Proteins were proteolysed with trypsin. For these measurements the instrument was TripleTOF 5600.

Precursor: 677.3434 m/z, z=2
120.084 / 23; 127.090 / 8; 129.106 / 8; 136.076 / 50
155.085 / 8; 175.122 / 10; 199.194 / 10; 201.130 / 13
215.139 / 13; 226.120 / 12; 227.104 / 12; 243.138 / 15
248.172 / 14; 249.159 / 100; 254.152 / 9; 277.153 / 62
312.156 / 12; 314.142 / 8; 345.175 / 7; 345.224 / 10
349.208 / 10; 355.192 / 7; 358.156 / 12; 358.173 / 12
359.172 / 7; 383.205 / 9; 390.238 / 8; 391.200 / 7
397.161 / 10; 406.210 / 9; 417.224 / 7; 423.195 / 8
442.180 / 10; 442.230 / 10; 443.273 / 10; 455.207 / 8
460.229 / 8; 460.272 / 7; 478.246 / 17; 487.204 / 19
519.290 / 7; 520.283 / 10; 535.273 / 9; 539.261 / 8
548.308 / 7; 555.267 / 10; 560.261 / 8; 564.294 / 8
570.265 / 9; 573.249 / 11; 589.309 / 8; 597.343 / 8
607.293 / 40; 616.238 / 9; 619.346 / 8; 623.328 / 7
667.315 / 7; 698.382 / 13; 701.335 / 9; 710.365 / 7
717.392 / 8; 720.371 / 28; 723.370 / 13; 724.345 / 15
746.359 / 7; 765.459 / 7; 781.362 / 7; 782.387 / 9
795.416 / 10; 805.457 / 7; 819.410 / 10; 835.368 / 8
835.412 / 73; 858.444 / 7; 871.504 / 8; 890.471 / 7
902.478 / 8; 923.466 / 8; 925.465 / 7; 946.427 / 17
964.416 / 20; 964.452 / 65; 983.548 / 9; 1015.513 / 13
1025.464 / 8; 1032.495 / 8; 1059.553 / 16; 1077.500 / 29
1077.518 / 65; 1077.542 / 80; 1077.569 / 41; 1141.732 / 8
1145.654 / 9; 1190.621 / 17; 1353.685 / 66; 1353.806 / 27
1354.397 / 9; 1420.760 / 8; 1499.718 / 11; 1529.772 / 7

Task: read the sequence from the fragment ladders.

Converting the precursor at m/z 677.3434 (2+) to neutral mass gives 1352.672 Da.

y ladder, starting at 19.018 for water plus a proton, read from the C-terminus:
y 349.208: +330.190 = a gap that this step does not resolve
y 478.246: +129.038 = E
y 607.293: +129.047 = E
y 720.371: +113.078 = L/I
y 835.412: +115.041 = D
y 964.452: +129.040 = E
y 1077.542: +113.090 = L/I
y 1190.621: +113.079 = L/I
Taking the last y ion from MH+ leaves 163.06 = Y

The b-ion series, read from the N-terminus, with a start of 1.007 (one proton):
b2 277.153: +276.146 = possibly L/I + Y
b3 390.238: +113.085 = L/I
b4 519.290: +129.052 = E

These steps get as far as YLLEDLEE[gap 330.190], leaving the gaps open. Each L may be isoleucine.

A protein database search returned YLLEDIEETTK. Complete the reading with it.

330.190 Da is TTK, whose residues add up to 330.190.
Total: 1352.671 Da calculated, 1352.672 Da from the precursor.

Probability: 99%
Assignments: immonium Y 136.076, a2 249.159, b2 277.153, y3 349.208, b3 390.238, y4 478.246, int EDIE 487.204, b4 519.290, y9(2+) 539.261, y5 607.293, y6 720.371, y7 835.412, y8-18 946.427, y8 964.452, y9 1077.542, y10 1190.621, parent 1353.685